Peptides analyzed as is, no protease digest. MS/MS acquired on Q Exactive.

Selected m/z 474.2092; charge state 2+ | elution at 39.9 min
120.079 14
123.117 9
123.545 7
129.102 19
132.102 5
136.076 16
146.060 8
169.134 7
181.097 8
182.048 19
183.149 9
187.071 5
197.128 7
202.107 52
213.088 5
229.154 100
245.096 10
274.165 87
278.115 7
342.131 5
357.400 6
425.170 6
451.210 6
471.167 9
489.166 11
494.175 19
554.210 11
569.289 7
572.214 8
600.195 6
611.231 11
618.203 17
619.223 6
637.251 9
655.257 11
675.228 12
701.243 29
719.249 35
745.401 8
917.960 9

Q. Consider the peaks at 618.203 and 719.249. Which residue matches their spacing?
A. Gap: 101.046 | Match: threonine (T) | Residue mass: 101.048

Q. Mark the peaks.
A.
| m/z | ion |
|---|---|
| 132.102 | y1 |
| 229.154 | y2 |
| 245.096 | b2 |
| 489.166 | b4 |
| 618.203 | b5 |
| 719.249 | b6 |
| 181.097 | b2-CH4SO |
| 554.210 | b5-CH4SO |
| 600.195 | b5-H2O |
| 655.257 | b6-CH4SO |
| 701.243 | b6-H2O |
| 342.131 | int(PDE) |

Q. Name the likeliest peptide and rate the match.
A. M[+15.9949]PDEETPL
Confidence: 0.99

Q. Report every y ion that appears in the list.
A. y1 and y2.